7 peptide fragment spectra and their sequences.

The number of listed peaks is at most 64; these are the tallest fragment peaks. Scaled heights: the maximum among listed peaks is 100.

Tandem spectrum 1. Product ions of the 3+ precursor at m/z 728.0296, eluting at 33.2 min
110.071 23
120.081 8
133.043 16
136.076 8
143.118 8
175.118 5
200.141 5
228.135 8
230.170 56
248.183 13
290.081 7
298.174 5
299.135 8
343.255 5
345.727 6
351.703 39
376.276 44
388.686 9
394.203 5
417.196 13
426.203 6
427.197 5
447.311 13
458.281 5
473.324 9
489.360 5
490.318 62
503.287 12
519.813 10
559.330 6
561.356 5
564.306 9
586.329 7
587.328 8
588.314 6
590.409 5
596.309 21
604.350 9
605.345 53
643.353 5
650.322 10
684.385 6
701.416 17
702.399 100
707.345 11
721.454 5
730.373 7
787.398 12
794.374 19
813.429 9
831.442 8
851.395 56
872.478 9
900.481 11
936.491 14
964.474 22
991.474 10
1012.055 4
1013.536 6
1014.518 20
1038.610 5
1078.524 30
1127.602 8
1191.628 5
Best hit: [TMT6plex]-LC[Carbamidomethyl]M[Oxidation]GSGLNLC[Carbamidomethyl]EPN[Deamidated]NK[TMT6plex]
Certainty: very strong, 98%
Backbone bonds with an ion: 14 of 14
Explained peaks: 376.276 y_1, 490.318 y_2, 605.345 y_3, 702.399 y_4, 351.703 y_4++, 831.442 y_5, 991.474 y_6, 343.255 b_1, 503.287 b_2, 650.322 b_3, 707.345 b_4, 794.374 b_5, 851.395 b_6, 964.474 b_7, 1078.524 b_8, 588.314 y_3-NH3, 684.385 y_4-H2O, 813.429 y_5-H2O, 730.373 b_5-CH4SO, 787.398 b_6-CH4SO, 900.481 b_7-CH4SO, 1014.518 b_8-CH4SO, 1127.602 b_9-CH4SO, 936.491 a_7, 200.141 int LN-CO, 228.135 int LN, 290.081 int C[Carbamidomethyl]E, 133.043 C(cam) immonium, 230.170 intact tag

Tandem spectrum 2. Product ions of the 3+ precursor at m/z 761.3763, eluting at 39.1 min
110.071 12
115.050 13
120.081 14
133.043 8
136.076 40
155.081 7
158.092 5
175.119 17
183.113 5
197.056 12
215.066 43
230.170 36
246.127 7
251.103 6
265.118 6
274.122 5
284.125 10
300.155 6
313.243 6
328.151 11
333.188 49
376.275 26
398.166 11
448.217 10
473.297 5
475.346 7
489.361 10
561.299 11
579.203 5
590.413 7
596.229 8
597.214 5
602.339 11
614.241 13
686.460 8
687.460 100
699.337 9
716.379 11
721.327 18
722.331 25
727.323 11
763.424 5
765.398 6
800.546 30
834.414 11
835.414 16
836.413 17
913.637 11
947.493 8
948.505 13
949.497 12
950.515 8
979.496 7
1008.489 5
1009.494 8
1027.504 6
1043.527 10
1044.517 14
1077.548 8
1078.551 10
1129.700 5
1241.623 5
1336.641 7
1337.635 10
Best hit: [TMT6plex]-NLNEK[Succinyl]DYELLC[Carbamidomethyl]LDGTR
Certainty: strong, 90%
Backbone bonds with an ion: 8 of 15
Explained peaks: 175.119 y_1, 333.188 y_3, 448.217 y_4, 561.299 y_5, 721.327 y_6, 834.414 y_7, 947.493 y_8, 1043.527 b_6, 158.092 y_1-NH3, 1336.641 y_11-H2O, 133.043 C(cam) immonium, 136.076 Y immonium, 230.170 intact tag, 1337.635 y_11-H2O iso1

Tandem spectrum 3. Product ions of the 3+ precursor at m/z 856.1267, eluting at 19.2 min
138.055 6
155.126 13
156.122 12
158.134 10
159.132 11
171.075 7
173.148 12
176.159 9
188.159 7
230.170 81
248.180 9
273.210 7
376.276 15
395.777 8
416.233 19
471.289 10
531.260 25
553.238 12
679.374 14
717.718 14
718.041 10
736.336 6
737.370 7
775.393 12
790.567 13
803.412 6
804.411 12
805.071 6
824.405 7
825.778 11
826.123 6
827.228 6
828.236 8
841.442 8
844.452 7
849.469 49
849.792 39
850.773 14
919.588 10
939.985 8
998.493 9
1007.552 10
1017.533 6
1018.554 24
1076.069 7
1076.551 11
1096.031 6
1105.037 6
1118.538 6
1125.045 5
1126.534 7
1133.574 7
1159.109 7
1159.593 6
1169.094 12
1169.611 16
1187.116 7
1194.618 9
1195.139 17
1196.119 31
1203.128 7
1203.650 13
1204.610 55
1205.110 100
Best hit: [TMT6plex]-ADDK[TMT6plex]ETC[Carbamidomethyl]FAEEGK[TMT6plex]K[TMT6plex] with a sodium ion in place of a proton (+21.982 Da); the site is not settled
Certainty: strong, 90%
Explained peaks: 376.276 y_1, 790.567 y_3, 395.777 y_3++, 919.588 y_4, 775.393 y_9++, 1018.554 y_11++, 679.374 y_11+++, 1076.069 y_12++, 717.718 y_12+++, 1133.574 y_13++, 416.233 b_2, 531.260 b_3, 1096.031 b_13++, 273.210 a_1, 230.170 intact tag

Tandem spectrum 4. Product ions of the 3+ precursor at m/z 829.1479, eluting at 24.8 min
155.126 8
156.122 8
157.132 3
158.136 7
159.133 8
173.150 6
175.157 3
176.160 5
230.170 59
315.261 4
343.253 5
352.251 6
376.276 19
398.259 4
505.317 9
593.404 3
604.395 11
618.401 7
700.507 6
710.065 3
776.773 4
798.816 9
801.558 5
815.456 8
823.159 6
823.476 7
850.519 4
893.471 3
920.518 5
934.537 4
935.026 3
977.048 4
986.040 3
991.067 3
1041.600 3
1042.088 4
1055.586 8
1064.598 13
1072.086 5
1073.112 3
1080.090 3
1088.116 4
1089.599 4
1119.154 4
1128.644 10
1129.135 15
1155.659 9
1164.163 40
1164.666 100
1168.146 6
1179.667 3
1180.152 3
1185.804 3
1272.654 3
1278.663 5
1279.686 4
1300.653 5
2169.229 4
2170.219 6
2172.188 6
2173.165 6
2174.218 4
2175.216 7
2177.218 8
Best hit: [TMT6plex]-LK[TMT6plex]EC[Carbamidomethyl]C[Carbamidomethyl]EK[TMT6plex]PLLEK[TMT6plex], carrying a sodium ion in place of a proton (+21.982 Da) at an undetermined site
Certainty: strong, 90%
Explained peaks: 376.276 y_1, 505.317 y_2, 618.401 y_3, 1185.804 y_6, 593.404 y_6++, 893.471 y_10++, 1072.086 y_11++, 343.253 b_1, 700.507 b_2, 1300.653 b_6, 934.537 b_9++, 991.067 b_10++, 1055.586 b_11++, 315.261 a_1, 801.558 a_3, 1272.654 a_6, 823.159 parent-H2O+++, 823.476 parent-NH3+++, 230.170 intact tag

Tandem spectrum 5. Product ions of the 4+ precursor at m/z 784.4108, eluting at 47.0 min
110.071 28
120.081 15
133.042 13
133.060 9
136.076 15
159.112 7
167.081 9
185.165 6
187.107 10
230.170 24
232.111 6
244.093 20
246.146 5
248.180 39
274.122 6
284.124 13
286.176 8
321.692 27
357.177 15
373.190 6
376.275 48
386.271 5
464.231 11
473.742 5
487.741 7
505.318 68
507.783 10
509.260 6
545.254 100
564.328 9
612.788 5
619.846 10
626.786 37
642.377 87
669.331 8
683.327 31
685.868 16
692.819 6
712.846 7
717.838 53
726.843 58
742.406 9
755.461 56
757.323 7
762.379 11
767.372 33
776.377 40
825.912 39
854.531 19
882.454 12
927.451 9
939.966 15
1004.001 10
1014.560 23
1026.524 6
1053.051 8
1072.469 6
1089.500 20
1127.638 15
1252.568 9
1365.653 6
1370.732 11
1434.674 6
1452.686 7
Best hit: [TMT6plex]-RMPC[Carbamidomethyl]AEDYLSVVLN[Deamidated]QLC[Carbamidomethyl]VLHEK[TMT6plex] selected as M+1
Certainty: strong, 85%
Backbone bonds with an ion: 17 of 21
Explained peaks: 376.275 y_1, 505.318 y_2, 642.377 y_3, 321.692 y_3++, 755.461 y_4, 854.531 y_5, 1014.560 y_6, 507.783 y_6++, 1127.638 y_7, 564.328 y_7++, 1370.732 y_9, 685.868 y_9++, 742.406 y_10++, 386.271 b_1, 487.741 b_6++, 1089.500 b_7, 545.254 b_7++, 1252.568 b_8, 626.786 b_8++, 1365.653 b_9, 683.327 b_9++, 1452.686 b_10, 726.843 b_10++, 776.377 b_11++, 825.912 b_12++, 882.454 b_13++, 939.966 b_14++, 1004.001 b_15++, 619.846 y_8-NH3++, 1072.469 b_7-NH3, 1434.674 b_10-H2O, 717.838 b_10-H2O++, 767.372 b_11-H2O++, 159.112 int SV-CO, 187.107 int SV, 244.093 int N[Deamidated]Q, 274.122 int LC[Carbamidomethyl], 286.176 int SVV, 357.177 int LN[Deamidated]Q, 373.190 int LC[Carbamidomethyl]V, 110.071 H immonium, 133.042 C(cam) immonium, 136.076 Y immonium, 230.170 intact tag

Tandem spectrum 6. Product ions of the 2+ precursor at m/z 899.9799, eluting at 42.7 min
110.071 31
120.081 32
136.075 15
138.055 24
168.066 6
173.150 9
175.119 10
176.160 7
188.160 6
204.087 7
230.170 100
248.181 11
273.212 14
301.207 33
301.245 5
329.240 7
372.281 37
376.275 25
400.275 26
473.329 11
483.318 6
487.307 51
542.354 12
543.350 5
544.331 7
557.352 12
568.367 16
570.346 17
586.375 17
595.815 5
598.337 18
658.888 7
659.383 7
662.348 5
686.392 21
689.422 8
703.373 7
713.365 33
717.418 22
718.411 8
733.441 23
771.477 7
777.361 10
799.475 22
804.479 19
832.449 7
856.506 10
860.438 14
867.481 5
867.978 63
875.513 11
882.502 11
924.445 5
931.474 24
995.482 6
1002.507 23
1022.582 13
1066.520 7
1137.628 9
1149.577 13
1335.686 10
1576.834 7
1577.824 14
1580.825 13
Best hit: [TMT6plex]-AVM[Oxidation]DDFAAFVE[Dehydrated]K[TMT6plex]
Certainty: strong, 90%
Backbone bonds with an ion: 10 of 11
Explained peaks: 376.275 y_1, 487.307 y_2, 586.375 y_3, 733.441 y_4, 804.479 y_5, 875.513 y_6, 1022.582 y_7, 1137.628 y_8, 301.207 b_1, 400.275 b_2, 662.348 b_4, 777.361 b_5, 924.445 b_6, 995.482 b_7, 1066.520 b_8, 568.367 y_3-H2O, 598.337 b_4-CH4SO, 713.365 b_5-CH4SO, 860.438 b_6-CH4SO, 931.474 b_7-CH4SO, 1002.507 b_8-CH4SO, 1149.577 b_9-CH4SO, 273.212 a_1, 372.281 a_2, 867.978 parent-CH4SO++, 120.081 F immonium, 230.170 intact tag

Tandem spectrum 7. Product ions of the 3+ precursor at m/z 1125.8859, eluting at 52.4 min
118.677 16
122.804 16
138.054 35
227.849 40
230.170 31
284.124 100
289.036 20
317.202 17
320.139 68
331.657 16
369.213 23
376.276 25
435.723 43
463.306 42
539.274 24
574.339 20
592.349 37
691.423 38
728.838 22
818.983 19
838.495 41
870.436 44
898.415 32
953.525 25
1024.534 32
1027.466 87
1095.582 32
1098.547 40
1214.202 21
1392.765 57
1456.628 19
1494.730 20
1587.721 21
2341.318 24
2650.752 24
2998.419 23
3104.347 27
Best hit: [TMT6plex]-SHCIAEVENDEMPADLPSLAADFVESK[TMT6plex]
Certainty: very strong, 99%
Backbone bonds with an ion: 14 of 26
Explained peaks: 376.276 y_1, 463.306 y_2, 592.349 y_3, 691.423 y_4, 838.495 y_5, 953.525 y_6, 1024.534 y_7, 1095.582 y_8, 1392.765 y_11, 317.202 b_1, 870.436 b_6, 435.723 b_6++, 1098.547 b_8, 728.838 b_11++, 1587.721 b_12, 574.339 y_3-H2O, 284.124 int PAD, 369.213 int PSLA, 230.170 intact tag

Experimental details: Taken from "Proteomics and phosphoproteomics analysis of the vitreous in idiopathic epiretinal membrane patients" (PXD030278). The sample derives from Homo sapiens. The protease here was trypsin. Instrument: Orbitrap Exploris 480, HCD.